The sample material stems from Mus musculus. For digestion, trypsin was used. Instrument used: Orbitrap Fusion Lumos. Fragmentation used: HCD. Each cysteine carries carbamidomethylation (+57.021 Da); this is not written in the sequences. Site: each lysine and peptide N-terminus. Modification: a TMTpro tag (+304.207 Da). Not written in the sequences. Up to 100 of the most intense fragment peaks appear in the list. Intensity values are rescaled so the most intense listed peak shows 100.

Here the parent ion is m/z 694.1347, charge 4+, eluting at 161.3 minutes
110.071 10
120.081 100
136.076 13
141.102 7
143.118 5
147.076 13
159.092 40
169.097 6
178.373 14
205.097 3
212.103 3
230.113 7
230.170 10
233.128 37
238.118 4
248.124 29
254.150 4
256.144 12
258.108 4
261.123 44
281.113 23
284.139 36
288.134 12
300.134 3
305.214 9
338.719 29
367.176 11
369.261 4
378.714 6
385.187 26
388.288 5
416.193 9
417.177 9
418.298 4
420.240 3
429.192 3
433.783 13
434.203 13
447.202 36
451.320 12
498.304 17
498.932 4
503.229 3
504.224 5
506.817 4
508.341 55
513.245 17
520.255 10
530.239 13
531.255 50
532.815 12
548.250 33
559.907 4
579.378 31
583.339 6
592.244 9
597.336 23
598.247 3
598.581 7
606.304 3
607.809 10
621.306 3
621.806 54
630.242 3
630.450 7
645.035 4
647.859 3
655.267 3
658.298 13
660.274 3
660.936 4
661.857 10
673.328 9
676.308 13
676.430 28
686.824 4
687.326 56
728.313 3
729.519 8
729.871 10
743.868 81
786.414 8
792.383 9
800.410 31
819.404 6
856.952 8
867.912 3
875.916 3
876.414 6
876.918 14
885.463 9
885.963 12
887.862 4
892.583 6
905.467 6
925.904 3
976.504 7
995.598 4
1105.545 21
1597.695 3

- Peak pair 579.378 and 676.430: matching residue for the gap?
  Gap 97.052: proline (P), residue mass 97.053.

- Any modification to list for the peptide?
  The answer is no.

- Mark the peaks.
  Imm-H = 110.071 | Imm-W = 159.092 | tag ion = 305.214 | y4(2+) = 338.719 | b1 = 420.240 | y1 = 451.320 | y2 = 508.341 | y3 = 579.378 | b3 = 606.304 | b8(2+) = 621.806 | y4 = 676.430 | b9(2+) = 687.326 | b10(2+) = 743.868 | b4 = 792.383 | b11(2+) = 800.410 | b12(2+) = 856.952 | b13(2+) = 885.463 | b13(2+) 13C = 885.963 | b5 = 905.467 | b6 = 976.504 | b7 = 1105.545

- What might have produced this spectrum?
  DEGWLAEHMLILGITNPAGK (secure)

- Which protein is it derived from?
  Phosphoenolpyruvate carboxykinase [GTP], mitochondrial (Pck2, Q8BH04), residues 275 to 294.

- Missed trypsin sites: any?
  Zero missed sites.

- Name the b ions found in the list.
  b1, b3, b4, b5, b6, b7, b8, b9, b10, b11, b12 and b13.